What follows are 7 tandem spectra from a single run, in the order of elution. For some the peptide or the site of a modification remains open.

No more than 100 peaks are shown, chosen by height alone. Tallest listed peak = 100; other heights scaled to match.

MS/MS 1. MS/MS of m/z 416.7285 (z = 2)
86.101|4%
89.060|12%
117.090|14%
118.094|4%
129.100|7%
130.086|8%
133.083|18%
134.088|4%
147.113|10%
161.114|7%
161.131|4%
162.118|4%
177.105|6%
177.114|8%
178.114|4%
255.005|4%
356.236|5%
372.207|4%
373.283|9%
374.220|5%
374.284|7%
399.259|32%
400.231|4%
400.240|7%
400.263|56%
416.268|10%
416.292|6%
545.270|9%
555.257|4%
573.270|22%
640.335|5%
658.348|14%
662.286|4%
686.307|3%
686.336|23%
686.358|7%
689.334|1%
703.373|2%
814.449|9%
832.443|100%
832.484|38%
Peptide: not identified

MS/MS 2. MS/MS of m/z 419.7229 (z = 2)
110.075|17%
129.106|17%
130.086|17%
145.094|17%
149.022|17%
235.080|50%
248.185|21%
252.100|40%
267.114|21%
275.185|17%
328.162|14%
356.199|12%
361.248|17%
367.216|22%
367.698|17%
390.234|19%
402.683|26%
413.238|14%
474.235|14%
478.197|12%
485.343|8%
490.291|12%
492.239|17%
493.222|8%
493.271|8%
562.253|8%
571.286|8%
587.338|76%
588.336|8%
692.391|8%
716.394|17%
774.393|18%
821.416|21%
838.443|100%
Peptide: NHPETLK
Estimated confidence: 0.50
Other candidates: anything else [0.50]
Annotated peaks: 838.443 = parent; 587.338 = y5; 235.080 = b2-NH3; 361.248 = y3; 130.086 = y1-NH3; 478.197 = b4; 490.291 = y4; 588.336 = y5 iso1

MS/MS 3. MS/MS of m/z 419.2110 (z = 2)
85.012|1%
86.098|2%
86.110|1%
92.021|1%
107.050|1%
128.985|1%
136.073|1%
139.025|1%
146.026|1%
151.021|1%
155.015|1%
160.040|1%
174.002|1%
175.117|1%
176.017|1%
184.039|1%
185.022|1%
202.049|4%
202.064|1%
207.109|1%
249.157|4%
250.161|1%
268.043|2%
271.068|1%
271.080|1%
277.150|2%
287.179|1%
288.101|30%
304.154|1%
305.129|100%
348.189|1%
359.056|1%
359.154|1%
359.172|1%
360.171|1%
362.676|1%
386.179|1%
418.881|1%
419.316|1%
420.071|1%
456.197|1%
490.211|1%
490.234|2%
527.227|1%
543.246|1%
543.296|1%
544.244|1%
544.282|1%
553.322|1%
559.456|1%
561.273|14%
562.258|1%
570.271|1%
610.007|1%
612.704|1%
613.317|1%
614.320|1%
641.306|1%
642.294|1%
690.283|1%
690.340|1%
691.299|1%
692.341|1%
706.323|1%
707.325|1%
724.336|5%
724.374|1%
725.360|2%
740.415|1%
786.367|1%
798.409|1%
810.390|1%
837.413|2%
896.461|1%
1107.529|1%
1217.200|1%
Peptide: IYASNNR
Estimated confidence: 0.80
Other candidates: anything else [0.20]
Annotated peaks: 561.273 = y5; 724.336 = y6; 249.157 = a2; 490.234 = y4; 277.150 = b2; 86.098 = immonium L/I; 250.161 = a2 iso1; 136.073 = immonium Y; 348.189 = b3; 544.244 = y5-NH3; 175.117 = y1; 386.179 = y3-NH3; 362.676 = y6^2+; 707.325 = y6-NH3; 706.323 = y6-H2O

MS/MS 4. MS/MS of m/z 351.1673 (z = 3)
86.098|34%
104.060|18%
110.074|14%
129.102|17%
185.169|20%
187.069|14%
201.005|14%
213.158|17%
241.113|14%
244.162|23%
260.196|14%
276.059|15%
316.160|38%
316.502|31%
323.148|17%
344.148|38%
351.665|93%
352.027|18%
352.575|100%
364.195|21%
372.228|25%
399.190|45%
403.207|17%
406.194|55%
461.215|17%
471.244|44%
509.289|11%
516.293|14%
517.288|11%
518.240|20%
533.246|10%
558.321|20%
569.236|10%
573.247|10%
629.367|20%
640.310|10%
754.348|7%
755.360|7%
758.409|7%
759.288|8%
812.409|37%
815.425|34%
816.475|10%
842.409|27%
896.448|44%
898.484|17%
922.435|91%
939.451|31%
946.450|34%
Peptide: unidentified

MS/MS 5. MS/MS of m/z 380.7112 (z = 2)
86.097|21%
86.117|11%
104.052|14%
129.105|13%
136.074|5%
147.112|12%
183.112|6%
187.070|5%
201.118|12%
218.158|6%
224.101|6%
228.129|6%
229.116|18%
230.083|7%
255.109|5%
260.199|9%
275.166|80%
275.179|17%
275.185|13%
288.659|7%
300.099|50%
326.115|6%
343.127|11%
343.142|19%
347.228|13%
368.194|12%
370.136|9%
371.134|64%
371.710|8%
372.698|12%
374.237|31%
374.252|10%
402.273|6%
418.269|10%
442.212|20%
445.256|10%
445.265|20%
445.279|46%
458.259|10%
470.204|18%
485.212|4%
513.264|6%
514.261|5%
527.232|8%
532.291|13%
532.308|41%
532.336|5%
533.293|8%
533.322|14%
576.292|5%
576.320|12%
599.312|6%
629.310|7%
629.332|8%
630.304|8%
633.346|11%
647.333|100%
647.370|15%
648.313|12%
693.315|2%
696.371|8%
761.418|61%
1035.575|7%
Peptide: IDNASIK
Estimated confidence: 0.95
Other candidates: none found
Monoisotopic mass: 759.4127 Da
Error: -6.3 ppm
Bond coverage: 6 of 6
Annotated peaks: 647.333 = y6; 532.308 = y5; 86.097 = immonium L/I; 229.116 = b2; 347.228 = y3; 147.112 = y1; 418.269 = y4; 260.199 = y2; 371.710 = parent-H2O^2+; 630.304 = y6-NH3; 629.332 = y6-H2O

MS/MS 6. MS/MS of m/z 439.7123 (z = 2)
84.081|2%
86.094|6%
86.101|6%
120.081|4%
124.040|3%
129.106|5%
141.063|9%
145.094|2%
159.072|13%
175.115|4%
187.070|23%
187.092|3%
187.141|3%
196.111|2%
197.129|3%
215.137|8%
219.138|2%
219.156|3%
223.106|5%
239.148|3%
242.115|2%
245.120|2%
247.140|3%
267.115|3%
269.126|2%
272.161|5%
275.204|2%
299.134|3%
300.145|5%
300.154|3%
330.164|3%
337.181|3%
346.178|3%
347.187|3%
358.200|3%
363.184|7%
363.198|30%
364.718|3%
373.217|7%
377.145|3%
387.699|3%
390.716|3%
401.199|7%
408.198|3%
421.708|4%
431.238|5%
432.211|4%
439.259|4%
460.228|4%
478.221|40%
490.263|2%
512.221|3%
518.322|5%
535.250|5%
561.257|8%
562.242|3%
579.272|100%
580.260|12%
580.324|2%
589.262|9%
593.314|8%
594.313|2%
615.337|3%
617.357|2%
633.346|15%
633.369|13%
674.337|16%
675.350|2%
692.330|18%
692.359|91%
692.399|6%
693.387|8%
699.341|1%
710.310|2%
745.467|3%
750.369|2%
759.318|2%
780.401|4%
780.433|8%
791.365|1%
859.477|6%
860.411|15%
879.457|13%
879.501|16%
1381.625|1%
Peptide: GELTDTSR
Estimated confidence: 0.35
Other candidates: GEITDTSR [0.35]; anything else [0.30]
The I/L forms fit the peaks equally well.
Annotated peaks for the leading candidate: 579.272 = y5; 692.359 = y6; 478.221 = y4; 363.198 = y3; 187.070 = b2; 674.337 = y6-H2O; 215.137 = int LT; 561.257 = y5-H2O; 401.199 = b4; 86.094 = immonium L/I; 272.161 = a3; 175.115 = y1; 346.178 = y3-NH3; 197.129 = int LT-H2O; 330.164 = int LTD; 562.242 = y5-NH3; 300.154 = b3; 245.120 = y2-NH3

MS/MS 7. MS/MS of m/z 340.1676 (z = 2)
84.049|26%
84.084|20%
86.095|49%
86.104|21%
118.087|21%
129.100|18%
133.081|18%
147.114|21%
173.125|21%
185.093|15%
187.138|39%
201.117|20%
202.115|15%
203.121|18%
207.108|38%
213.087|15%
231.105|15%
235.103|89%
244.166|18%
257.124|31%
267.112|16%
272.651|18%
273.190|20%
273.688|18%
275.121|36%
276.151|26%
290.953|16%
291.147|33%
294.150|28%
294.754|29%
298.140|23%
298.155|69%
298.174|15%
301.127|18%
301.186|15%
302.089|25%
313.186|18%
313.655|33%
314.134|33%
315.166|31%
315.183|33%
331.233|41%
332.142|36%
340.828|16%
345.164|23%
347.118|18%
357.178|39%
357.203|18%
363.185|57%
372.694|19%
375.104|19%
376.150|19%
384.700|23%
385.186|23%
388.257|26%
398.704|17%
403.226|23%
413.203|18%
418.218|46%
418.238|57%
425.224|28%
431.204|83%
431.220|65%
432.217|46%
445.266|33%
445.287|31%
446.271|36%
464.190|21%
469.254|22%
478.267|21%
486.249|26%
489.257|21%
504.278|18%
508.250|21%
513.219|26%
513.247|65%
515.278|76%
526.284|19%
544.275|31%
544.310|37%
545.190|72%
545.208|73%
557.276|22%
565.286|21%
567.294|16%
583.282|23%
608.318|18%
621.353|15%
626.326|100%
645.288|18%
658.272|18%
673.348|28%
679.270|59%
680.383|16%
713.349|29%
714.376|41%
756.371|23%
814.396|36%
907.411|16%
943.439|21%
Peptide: no peptide assigned

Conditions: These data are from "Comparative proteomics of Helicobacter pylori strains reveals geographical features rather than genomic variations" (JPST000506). Conditions of this sample: organism: Helicobacter pylori. The digesting enzyme was trypsin.